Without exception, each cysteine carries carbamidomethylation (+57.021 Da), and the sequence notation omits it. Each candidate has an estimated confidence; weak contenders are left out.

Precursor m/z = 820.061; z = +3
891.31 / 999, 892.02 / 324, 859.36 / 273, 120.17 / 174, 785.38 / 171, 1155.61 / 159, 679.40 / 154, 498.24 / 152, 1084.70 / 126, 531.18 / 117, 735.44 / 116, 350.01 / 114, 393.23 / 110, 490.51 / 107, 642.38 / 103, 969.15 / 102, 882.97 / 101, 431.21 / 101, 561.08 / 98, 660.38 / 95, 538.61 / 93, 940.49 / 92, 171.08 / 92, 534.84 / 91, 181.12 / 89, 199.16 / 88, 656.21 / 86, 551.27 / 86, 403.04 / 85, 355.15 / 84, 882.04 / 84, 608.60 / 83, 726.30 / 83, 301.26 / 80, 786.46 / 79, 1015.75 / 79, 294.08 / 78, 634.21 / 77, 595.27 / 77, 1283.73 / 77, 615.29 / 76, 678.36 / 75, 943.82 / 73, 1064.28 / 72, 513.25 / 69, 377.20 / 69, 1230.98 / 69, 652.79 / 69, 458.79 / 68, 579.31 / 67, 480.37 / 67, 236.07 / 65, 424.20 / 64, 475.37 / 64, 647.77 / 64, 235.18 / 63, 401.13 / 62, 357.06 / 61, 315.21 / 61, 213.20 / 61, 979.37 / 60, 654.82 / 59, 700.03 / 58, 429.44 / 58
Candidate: FSDATGVPTIADGAANANPHGM[+15.9949]SLK (confident, 99%)
Elemental formula: C104H164N30O37S
Calculated mass: 2457.1594 Da
Explained intensity: 44%
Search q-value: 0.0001
Precursor neutral mass: 2457.161 Da
Order not fixed by the main ion series: F1-S2, A4-T5, P8-I10, G13-A14, N16-N18, P19-H20, G21-K25
Matched peaks:
551.27	y5
785.38	y7
1084.70	y10
1155.61	y11
1283.73	y13
642.38	y13^2
700.03	y14^2
735.44	y15^2
891.31	y18^2
940.49	y19^2
969.15	y20^2
235.18	b2
350.01	b3
579.31	b6
678.36	b7
882.04	y18-H2O^2
403.04	b4-H2O
660.38	b7-H2O
393.23	y7^2 or a4
120.17	immonium F
786.46	y7 isotope

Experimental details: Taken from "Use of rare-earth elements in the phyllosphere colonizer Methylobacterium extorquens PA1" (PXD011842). Biological source: Methylorubrum extorquens PA1. The sample: strain: PA1; material: bacterial cells. For digestion, trypsin was used. Instrument: Orbitrap Fusion, HCD. Fragment masses are of low resolution, good to about 0.5 m/z.